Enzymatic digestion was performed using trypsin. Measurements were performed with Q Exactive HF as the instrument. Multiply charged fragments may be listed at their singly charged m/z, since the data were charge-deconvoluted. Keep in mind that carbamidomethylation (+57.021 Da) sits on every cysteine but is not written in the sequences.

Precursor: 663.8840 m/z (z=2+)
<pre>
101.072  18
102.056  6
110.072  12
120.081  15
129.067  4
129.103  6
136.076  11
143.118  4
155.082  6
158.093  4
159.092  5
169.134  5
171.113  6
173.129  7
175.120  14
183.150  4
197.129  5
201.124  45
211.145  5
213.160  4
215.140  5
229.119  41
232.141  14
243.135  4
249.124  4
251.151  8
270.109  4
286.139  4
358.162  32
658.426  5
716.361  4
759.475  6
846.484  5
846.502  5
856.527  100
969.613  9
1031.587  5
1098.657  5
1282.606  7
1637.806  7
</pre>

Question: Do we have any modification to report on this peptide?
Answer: None.

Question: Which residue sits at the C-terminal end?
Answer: That is arginine (R).

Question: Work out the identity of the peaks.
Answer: 175.12 -> y1 +R | 658.43 -> y6 | 759.48 -> y7 +T | 856.53 -> y8 +P | 969.61 -> y9 +L | 1098.66 -> y10 +E | 229.12 -> b2 +DL | 358.16 -> b3 +E | 158.09 -> y1-NH3 | 201.12 -> a2 | 183.15 -> internal LP-CO | 211.15 -> internal LP | 213.16 -> internal VL | 215.14 -> internal LE-CO | 243.14 -> internal LE | 286.14 -> internal PTS | 102.06 -> immonium E

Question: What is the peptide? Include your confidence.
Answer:
* DLELPTSVLLAR [99%]